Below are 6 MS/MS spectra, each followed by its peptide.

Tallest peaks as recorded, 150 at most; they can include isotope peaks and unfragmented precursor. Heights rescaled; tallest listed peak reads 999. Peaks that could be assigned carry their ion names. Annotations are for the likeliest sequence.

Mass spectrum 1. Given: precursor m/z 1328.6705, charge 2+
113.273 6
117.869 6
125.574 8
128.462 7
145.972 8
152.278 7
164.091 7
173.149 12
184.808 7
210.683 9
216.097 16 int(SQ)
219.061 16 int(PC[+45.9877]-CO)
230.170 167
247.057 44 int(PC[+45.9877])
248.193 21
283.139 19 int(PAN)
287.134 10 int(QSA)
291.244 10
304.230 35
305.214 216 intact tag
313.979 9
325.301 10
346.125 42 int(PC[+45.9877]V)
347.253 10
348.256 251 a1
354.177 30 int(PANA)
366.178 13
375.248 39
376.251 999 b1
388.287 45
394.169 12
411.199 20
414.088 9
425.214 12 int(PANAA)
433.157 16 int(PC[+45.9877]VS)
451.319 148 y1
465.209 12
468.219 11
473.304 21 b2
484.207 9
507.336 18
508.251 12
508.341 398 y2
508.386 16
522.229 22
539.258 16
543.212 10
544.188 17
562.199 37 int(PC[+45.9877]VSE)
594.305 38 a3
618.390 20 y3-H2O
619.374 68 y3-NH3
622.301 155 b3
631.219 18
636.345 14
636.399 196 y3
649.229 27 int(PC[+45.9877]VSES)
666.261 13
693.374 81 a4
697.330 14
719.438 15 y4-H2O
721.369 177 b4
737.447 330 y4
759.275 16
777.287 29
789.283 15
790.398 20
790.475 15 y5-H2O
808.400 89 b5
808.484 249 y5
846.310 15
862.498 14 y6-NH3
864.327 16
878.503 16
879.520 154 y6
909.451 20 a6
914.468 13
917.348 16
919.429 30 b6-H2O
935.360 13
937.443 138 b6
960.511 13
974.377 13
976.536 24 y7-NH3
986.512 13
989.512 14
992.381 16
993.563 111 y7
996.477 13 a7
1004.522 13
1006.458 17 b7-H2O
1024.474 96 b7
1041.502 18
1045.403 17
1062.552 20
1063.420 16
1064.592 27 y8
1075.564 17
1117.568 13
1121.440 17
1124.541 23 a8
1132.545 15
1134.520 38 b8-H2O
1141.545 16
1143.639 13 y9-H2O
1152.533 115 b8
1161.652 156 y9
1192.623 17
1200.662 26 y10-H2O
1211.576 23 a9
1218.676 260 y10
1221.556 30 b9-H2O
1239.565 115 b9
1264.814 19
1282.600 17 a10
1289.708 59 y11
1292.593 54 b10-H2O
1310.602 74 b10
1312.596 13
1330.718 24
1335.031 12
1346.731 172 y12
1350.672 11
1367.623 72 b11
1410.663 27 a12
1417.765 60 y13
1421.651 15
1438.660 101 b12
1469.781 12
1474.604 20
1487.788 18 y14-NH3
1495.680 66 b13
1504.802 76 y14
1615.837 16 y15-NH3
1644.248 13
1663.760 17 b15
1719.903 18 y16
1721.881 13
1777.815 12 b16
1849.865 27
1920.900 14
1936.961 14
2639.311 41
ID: [+304.2071]-APC[+45.9877]VSESQSAGAGPANAATQGK[+304.2071], high

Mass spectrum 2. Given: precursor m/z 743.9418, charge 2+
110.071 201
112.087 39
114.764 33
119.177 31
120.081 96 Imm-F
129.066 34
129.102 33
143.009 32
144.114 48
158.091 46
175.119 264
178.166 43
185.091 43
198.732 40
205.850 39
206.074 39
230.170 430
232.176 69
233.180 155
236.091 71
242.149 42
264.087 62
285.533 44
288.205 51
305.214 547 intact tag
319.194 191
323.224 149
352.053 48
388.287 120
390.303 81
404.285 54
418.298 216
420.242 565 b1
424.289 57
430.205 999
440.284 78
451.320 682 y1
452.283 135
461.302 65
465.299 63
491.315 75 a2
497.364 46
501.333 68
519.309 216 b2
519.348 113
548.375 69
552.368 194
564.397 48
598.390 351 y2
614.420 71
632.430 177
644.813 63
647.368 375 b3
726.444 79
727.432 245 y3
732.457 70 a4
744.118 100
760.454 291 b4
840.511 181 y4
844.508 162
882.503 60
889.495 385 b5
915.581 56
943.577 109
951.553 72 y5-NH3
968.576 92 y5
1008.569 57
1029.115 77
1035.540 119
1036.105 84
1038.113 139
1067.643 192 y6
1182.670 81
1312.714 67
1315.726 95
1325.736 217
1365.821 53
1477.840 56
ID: [+304.2071]-DVQLEFK[+304.2071], very high

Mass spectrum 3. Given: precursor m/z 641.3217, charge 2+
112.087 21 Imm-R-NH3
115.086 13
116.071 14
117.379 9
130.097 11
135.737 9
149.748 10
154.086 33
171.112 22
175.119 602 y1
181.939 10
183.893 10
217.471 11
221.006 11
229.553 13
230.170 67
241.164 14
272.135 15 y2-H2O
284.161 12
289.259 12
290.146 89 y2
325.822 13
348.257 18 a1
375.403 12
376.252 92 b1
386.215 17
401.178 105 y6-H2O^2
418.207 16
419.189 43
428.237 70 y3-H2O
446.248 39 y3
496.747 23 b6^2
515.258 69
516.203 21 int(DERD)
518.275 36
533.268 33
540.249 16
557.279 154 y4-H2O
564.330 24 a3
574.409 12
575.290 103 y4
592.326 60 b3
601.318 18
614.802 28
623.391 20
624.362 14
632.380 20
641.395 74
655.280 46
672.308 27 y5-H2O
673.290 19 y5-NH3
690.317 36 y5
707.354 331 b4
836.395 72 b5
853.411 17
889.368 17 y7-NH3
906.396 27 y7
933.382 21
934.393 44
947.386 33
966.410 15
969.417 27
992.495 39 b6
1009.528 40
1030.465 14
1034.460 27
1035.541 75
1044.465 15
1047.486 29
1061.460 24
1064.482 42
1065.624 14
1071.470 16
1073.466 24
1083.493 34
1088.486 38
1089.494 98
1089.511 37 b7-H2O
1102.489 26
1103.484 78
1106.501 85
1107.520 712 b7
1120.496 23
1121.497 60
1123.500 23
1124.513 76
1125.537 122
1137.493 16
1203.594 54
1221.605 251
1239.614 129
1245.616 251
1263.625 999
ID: [+304.2071]-ASEDERDR, very high

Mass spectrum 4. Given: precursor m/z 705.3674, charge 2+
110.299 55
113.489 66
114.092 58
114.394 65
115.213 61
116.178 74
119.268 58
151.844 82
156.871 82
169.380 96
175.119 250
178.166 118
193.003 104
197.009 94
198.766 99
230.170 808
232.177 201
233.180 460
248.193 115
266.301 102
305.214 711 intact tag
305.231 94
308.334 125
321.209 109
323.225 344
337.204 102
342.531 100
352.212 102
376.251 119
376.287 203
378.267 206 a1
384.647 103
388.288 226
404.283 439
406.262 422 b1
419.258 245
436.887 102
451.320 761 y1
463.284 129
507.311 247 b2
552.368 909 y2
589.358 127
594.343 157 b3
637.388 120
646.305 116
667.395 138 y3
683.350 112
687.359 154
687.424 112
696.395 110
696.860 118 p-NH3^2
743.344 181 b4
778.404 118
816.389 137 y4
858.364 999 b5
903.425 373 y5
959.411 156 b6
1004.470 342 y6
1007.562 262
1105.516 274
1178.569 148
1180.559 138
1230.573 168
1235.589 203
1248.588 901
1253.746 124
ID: [+304.2071]-TTSC[+45.9877]DTK[+304.2071], high

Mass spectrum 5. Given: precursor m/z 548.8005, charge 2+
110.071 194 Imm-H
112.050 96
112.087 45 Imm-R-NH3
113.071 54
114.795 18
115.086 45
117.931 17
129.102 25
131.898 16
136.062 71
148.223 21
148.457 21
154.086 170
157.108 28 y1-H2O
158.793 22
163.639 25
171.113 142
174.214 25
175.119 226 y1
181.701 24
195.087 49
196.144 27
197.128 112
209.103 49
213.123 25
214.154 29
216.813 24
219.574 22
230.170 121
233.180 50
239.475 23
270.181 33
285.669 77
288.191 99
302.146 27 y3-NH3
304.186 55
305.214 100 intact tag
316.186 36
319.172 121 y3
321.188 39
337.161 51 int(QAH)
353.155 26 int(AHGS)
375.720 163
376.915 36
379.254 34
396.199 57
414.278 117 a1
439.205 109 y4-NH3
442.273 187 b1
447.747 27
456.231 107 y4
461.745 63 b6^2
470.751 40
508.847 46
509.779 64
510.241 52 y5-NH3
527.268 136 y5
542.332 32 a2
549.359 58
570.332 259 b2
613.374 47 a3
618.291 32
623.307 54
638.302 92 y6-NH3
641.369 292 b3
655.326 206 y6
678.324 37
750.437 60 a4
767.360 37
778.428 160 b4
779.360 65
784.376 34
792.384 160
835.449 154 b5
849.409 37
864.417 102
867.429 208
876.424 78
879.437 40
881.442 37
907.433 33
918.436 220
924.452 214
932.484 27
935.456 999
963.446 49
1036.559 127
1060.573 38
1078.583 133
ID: [+304.2071]-HQAHGSR, very high

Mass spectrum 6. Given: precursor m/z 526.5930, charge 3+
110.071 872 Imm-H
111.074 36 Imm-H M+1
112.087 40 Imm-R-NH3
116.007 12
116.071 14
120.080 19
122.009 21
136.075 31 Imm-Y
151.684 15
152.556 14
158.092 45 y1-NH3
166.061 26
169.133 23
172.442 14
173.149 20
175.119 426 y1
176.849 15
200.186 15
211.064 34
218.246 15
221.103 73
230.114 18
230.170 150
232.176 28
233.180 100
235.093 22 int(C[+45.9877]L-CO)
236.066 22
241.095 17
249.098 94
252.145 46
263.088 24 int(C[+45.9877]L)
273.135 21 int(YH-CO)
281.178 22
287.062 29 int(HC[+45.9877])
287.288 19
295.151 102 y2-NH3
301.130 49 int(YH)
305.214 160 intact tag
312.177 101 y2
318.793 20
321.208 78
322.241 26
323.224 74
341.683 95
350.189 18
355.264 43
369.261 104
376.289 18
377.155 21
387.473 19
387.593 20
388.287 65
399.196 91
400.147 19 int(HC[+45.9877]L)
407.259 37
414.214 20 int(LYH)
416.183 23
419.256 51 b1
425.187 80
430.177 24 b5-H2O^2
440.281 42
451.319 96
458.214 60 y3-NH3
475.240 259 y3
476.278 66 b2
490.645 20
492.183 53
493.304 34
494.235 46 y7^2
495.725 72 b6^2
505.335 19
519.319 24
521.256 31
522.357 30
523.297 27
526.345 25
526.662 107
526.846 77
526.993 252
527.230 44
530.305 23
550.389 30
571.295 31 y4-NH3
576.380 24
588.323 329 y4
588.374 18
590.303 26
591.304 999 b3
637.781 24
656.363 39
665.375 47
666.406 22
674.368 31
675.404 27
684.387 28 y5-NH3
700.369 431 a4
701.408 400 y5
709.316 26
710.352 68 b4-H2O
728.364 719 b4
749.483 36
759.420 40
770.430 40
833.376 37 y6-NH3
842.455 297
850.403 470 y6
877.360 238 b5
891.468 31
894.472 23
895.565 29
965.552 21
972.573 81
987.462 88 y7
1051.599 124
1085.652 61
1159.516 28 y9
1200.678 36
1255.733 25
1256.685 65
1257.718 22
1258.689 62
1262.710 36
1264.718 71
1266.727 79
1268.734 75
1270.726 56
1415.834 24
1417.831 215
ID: [+304.2071]-NGDHC[+45.9877]LLYHR, high

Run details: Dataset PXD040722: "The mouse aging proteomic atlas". The sample analysed here came from Mus musculus. Digested with trypsin. Source instrument: Orbitrap Fusion Lumos.